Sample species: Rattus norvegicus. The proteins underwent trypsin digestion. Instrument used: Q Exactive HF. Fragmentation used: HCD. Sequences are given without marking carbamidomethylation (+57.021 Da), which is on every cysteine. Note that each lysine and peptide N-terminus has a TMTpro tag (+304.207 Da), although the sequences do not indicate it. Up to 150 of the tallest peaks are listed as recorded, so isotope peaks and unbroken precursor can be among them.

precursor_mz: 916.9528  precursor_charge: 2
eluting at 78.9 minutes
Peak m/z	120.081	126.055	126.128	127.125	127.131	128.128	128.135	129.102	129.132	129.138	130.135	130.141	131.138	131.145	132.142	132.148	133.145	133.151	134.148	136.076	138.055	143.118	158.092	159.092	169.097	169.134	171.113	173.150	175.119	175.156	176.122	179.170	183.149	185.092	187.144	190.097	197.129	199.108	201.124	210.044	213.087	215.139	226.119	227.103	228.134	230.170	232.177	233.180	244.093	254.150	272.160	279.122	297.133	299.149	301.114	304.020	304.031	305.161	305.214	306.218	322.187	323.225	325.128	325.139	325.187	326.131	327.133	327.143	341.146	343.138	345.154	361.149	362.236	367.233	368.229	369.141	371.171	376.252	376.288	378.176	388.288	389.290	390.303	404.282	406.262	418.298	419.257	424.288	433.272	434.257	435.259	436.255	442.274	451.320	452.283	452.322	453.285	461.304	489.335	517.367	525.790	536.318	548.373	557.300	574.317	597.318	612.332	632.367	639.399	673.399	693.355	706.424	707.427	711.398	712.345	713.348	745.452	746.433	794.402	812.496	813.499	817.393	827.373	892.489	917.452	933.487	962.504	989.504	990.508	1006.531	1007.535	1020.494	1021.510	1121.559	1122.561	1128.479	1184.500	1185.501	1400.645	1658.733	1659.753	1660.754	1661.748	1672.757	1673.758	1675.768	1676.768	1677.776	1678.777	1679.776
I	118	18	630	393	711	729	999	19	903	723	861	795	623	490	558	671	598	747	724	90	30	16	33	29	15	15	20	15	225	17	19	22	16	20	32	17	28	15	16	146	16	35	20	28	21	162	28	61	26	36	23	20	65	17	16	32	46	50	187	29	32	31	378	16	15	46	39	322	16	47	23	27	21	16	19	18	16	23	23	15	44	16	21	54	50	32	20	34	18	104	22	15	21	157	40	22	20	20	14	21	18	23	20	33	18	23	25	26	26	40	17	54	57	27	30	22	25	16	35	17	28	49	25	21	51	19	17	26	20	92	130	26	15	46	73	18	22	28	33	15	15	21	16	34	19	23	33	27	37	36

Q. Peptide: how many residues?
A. Residues: 13.

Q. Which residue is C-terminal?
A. Arginine, written R.

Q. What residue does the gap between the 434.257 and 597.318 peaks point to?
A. Peak-to-peak difference 163.061; matches tyrosine (Y), residue mass 163.063.

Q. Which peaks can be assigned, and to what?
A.
* 120.081 = immonium F
* 126.128 = reporter ion
* 127.125 = reporter ion
* 127.131 = reporter ion
* 128.128 = reporter ion
* 128.135 = reporter ion
* 129.132 = reporter ion
* 129.138 = reporter ion
* 130.135 = reporter ion
* 130.141 = reporter ion
* 131.138 = reporter ion
* 131.145 = reporter ion
* 132.142 = reporter ion
* 132.148 = reporter ion
* 133.145 = reporter ion
* 133.151 = reporter ion
* 134.148 = reporter ion
* 136.076 = immonium Y
* 158.092 = y1-NH3
* 175.119 = y1
* 176.122 = y1 isotope
* 244.093 = GEG internal
* 254.150 = GIT-H2O internal
* 272.160 = GIT internal
* 301.114 = NGE internal
* 305.161 = y2-NH3
* 305.214 = intact tag
* 306.218 = intact tag isotope
* 322.187 = y2
* 406.262 = a1
* 434.257 = b1
* 435.259 = b1 isotope
* 536.318 = y4
* 597.318 = b2
* 706.424 = y6
* 712.345 = b3
* 713.348 = b3 isotope
* 827.373 = b4
* 892.489 = y8
* 989.504 = y9-NH3
* 990.508 = y9-NH3 isotope
* 1006.531 = y9
* 1121.559 = y10
* 1184.500 = b8
* 1185.501 = b8 isotope

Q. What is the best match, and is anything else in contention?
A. EYDDNGEGITIFR, almost certain